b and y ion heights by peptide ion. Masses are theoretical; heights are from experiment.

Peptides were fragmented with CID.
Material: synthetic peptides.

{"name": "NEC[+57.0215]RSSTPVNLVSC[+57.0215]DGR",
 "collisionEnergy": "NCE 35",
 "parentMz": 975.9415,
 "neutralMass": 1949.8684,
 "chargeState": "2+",
 "mass": [347.167, 404.123, 507.198, 510.251, 516.232, 560.225, 573.254, 594.230, 609.301, 629.796, 647.257, 652.817, 679.330, 693.298, 734.289, 774.383, 806.383, 835.336, 854.399, 860.375, 888.886, 918.920, 920.425, 932.389, 1019.494, 1031.458, 1116.547, 1145.500, 1217.594, 1258.584, 1304.626, 1357.653, 1391.658, 1444.685, 1547.760, 1604.716, 1719.743, 1776.764],
 "intensity": [1, 3, 3, 1, 3, 8, 7, 9, 2, 4, 4, 1, 1, 8, 6, 10, 8, 13, 100, 3, 9, 11, 15, 24, 1, 6, 26, 5, 7, 8, 5, 15, 12, 4, 1, 3, 79, 12],
 "ion": ["y3", "b3", "y4", "y9++", "b9++", "b4", "b10++", "y5", "y11++", "b11++", "b5", "y12++", "b12++", "y6", "b6", "y14++", "y7", "b7", "y15++", "b15++", "b16++", "y16++", "y8", "b8", "y9", "b9", "y10", "b10", "y11", "b11", "y12", "b12", "y13", "b13", "y14", "b14", "b15", "b16"]}

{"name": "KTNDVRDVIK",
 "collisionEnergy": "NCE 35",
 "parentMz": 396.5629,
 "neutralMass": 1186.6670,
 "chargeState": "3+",
 "mass": [115.579, 130.602, 147.113, 230.114, 230.150, 260.197, 315.700, 344.193, 359.265, 365.235, 415.212, 422.748, 459.220, 464.746, 474.292, 479.769, 521.288, 530.293, 558.288, 630.393, 714.389, 729.462, 829.416, 844.489, 928.485],
 "intensity": [1, 1, 1, 1, 1, 1, 1, 1, 2, 100, 2, 1, 26, 1, 1, 1, 6, 6, 1, 1, 1, 1, 1, 1, 1],
 "ion": ["b2++", "y2++", "y1", "b4++", "b2", "y2", "y5++", "b3", "y3", "y6++", "b7++", "y7++", "b4", "b8++", "y4", "y8++", "b9++", "y9++", "b5", "y5", "b6", "y6", "b7", "y7", "b8"]}

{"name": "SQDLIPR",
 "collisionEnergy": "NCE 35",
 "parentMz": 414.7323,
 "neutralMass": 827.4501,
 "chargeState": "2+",
 "mass": [175.119, 216.098, 272.172, 307.187, 331.125, 371.216, 385.256, 444.209, 498.340, 557.293, 613.367, 654.346],
 "intensity": [2, 39, 44, 1, 19, 3, 24, 13, 19, 20, 100, 1],
 "ion": ["y1", "b2", "y2", "y5++", "b3", "y6++", "y3", "b4", "y4", "b5", "y5", "b6"]}

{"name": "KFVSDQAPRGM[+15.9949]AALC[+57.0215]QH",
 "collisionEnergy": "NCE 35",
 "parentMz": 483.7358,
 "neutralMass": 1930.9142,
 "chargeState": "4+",
 "mass": [156.077, 188.123, 222.587, 276.171, 279.129, 284.135, 289.153, 314.647, 343.854, 350.166, 353.182, 375.239, 386.183, 388.701, 409.862, 411.873, 423.683, 435.552, 437.227, 444.166, 452.548, 459.231, 462.271, 496.926, 515.277, 519.901, 530.245, 550.269, 557.250, 577.298, 578.771, 592.956, 601.947, 614.290, 617.306, 628.287, 652.824, 678.319, 688.343, 699.324, 705.357, 735.832, 744.885, 776.394, 779.348, 824.900, 846.360, 873.446, 902.417, 903.381, 1029.548],
 "intensity": [4, 1, 2, 1, 8, 1, 1, 3, 1, 1, 10, 7, 13, 24, 2, 11, 1, 26, 1, 27, 3, 100, 4, 11, 1, 4, 1, 2, 75, 4, 67, 1, 8, 18, 17, 4, 70, 2, 50, 1, 14, 1, 5, 5, 1, 1, 1, 1, 1, 1, 1],
 "ion": ["y1", "b3++", "y3++", "b2", "y4++", "y2", "b5++", "y5++", "b9+++", "y6++", "b6++", "b3", "y10+++", "b7++", "y11+++", "b11+++", "y7++", "b12+++", "b8++", "y3", "y12+++", "b13+++", "b4", "b14+++", "b9++", "y14+++", "y9++", "b15+++", "y4", "b5", "y10++", "b16+++", "y16+++", "y11++", "b11++", "y5", "b12++", "y12++", "b13++", "y6", "b6", "y13++", "b14++", "b7", "y14++", "b15++", "y7", "b8", "y16++", "y8", "b9"]}

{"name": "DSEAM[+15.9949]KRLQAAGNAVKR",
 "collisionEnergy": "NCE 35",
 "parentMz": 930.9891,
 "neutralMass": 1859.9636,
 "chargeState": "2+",
 "mass": [473.319, 474.234, 550.181, 587.362, 592.355, 644.384, 656.402, 678.276, 694.833, 715.421, 730.352, 765.438, 779.886, 786.458, 829.960, 834.377, 843.933, 873.476, 914.517, 947.461, 1027.601, 1075.520, 1146.557, 1183.702, 1217.594, 1274.616, 1458.832, 1558.764, 1658.912, 1686.859],
 "intensity": [1, 1, 1, 1, 2, 2, 4, 1, 1, 2, 1, 17, 1, 1, 1, 3, 4, 100, 12, 1, 4, 1, 1, 1, 1, 1, 1, 1, 1, 11],
 "ion": ["y4", "b8++", "b5", "y5", "y11++", "y6", "y12++", "b6", "b13++", "y7", "b14++", "y14++", "b15++", "y8", "y15++", "b7", "b16++", "y16++", "y9", "b8", "y10", "b9", "b10", "y11", "b11", "b12", "y13", "b15", "y15", "b16"]}

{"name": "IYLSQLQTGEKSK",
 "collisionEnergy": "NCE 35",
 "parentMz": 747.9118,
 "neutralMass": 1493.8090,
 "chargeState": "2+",
 "mass": [234.145, 277.155, 325.179, 362.240, 389.209, 390.239, 477.271, 491.282, 548.304, 553.296, 605.329, 609.838, 631.343, 649.352, 674.859, 691.370, 718.413, 777.410, 846.472, 890.494, 947.520, 1004.541, 1018.553, 1105.585, 1133.584, 1218.669, 1261.679, 1348.711, 1381.732],
 "intensity": [6, 26, 1, 13, 1, 9, 4, 4, 19, 30, 11, 100, 7, 40, 2, 45, 12, 24, 7, 51, 4, 2, 24, 77, 11, 43, 6, 8, 2],
 "ion": ["y2", "b2", "y6++", "y3", "y7++", "b3", "b4", "y4", "y5", "y10++", "b5", "y11++", "b11++", "y6", "b12++", "y12++", "b6", "y7", "b7", "y8", "b8", "b9", "y9", "y10", "b10", "y11", "b11", "b12", "y12"]}

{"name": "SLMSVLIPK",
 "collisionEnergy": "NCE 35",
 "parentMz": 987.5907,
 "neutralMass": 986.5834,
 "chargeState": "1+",
 "mass": [332.164, 357.250, 419.196, 470.334, 518.264, 569.402, 631.348, 656.434, 744.432, 787.475, 841.485],
 "intensity": [2, 7, 2, 13, 16, 3, 100, 4, 58, 3, 3],
 "ion": ["b3", "y3", "b4", "y4", "b5", "y5", "b6", "y6", "b7", "y7", "b8"]}

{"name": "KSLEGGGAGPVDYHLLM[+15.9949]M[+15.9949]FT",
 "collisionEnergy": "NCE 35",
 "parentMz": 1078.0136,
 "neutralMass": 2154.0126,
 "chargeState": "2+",
 "mass": [329.218, 414.169, 458.261, 477.256, 515.282, 561.205, 572.304, 616.301, 629.325, 651.299, 674.289, 684.831, 700.362, 728.336, 741.373, 757.384, 763.855, 787.373, 792.365, 797.915, 849.387, 854.437, 871.433, 924.432, 944.950, 953.505, 970.450, 1013.966, 1018.484, 1068.532, 1087.495],
 "intensity": [1, 5, 6, 1, 2, 8, 7, 2, 4, 1, 10, 7, 16, 2, 8, 13, 2, 6, 2, 14, 7, 3, 31, 18, 30, 27, 8, 89, 100, 56, 22],
 "ion": ["b3", "y3", "b4", "b11++", "b5", "y4", "b6", "b13++", "b7", "y10++", "y5", "b14++", "b8", "y12++", "b15++", "b9", "y13++", "y6", "y14++", "b16++", "y16++", "b10", "b17++", "y7", "b18++", "b11", "y18++", "y19++", "b19++", "b12", "y8"]}

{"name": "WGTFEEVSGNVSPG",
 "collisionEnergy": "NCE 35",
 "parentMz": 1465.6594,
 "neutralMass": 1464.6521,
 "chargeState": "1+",
 "mass": [492.224, 617.289, 621.267, 716.357, 750.309, 845.400, 849.378, 936.410, 974.443, 993.431, 1107.474, 1121.511, 1206.543, 1222.559, 1293.575, 1390.627],
 "intensity": [1, 1, 2, 4, 3, 4, 18, 6, 1, 5, 18, 1, 100, 4, 84, 4],
 "ion": ["b4", "y7", "b5", "y8", "b6", "y9", "b7", "b8", "y10", "b9", "b10", "y11", "b11", "y12", "b12", "b13"]}

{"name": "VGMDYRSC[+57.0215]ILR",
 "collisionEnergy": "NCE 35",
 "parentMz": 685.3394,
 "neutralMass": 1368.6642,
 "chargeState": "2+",
 "mass": [288.138, 288.203, 401.287, 403.165, 405.184, 484.261, 541.742, 541.774, 561.318, 566.228, 598.284, 607.294, 635.805, 648.350, 722.329, 804.451, 809.361, 967.514, 969.392, 1082.476, 1082.541, 1195.560, 1213.582, 1270.603],
 "intensity": [1, 1, 1, 2, 1, 100, 4, 4, 2, 1, 1, 1, 2, 9, 2, 1, 1, 1, 1, 4, 4, 8, 1, 1],
 "ion": ["b3", "y2", "y3", "b4", "b7++", "y7++", "b9++", "y8++", "y4", "b5", "b10++", "y9++", "y10++", "y5", "b6", "y6", "b7", "y7", "b8", "b9", "y8", "b10", "y9", "y10"]}

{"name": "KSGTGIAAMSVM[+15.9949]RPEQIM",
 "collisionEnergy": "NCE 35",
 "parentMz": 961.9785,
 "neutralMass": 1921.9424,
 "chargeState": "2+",
 "mass": [374.203, 391.201, 409.215, 431.225, 502.266, 520.244, 544.309, 615.346, 617.296, 619.291, 686.383, 690.328, 702.360, 746.870, 766.882, 773.397, 775.380, 817.424, 830.911, 854.415, 887.453, 904.456, 920.433, 1003.524, 1019.501, 1106.533, 1150.559, 1237.574, 1306.661, 1308.611, 1379.648, 1403.713, 1492.732, 1532.756, 1549.754, 1650.801, 1660.815, 1707.823, 1794.855],
 "intensity": [2, 2, 2, 1, 1, 2, 15, 15, 22, 1, 16, 3, 4, 3, 22, 26, 7, 24, 42, 6, 100, 15, 62, 13, 16, 44, 6, 32, 18, 41, 46, 1, 3, 6, 7, 2, 1, 4, 7],
 "ion": ["b4", "y3", "b9++", "b5", "b11++", "y4", "b6", "b7", "y5", "y10++", "b8", "y12++", "b14++", "y13++", "b15++", "y6", "y14++", "b9", "b16++", "y16++", "b17++", "b10", "y7", "b11", "y8", "y9", "b12", "y10", "b13", "y11", "y12", "b14", "y13", "b15", "y14", "y15", "b16", "y16", "y17"]}

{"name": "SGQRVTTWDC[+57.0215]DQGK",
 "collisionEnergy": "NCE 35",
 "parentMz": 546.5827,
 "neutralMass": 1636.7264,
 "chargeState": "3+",
 "mass": [204.134, 215.114, 264.648, 273.119, 304.129, 315.172, 332.193, 361.642, 365.696, 429.220, 447.220, 454.682, 458.735, 505.206, 516.249, 528.289, 596.264, 605.264, 607.250, 629.337, 653.778, 683.314, 717.807, 722.277, 730.384, 746.318, 747.344, 775.854, 908.357, 916.464, 1009.404, 1031.490, 1110.452, 1306.548],
 "intensity": [6, 1, 2, 2, 4, 11, 7, 18, 9, 6, 17, 49, 24, 26, 52, 28, 9, 2, 51, 28, 11, 14, 14, 100, 53, 6, 23, 6, 27, 10, 13, 3, 2, 1],
 "ion": ["y2", "b4++", "b5++", "b3", "y5++", "b6++", "y3", "y6++", "b7++", "b4", "y4", "y7++", "b8++", "y8++", "b9++", "b5", "b10++", "y10++", "y5", "b6", "b11++", "y11++", "b12++", "y6", "b7", "b13++", "y12++", "y13++", "y7", "b8", "y8", "b9", "y9", "b11"]}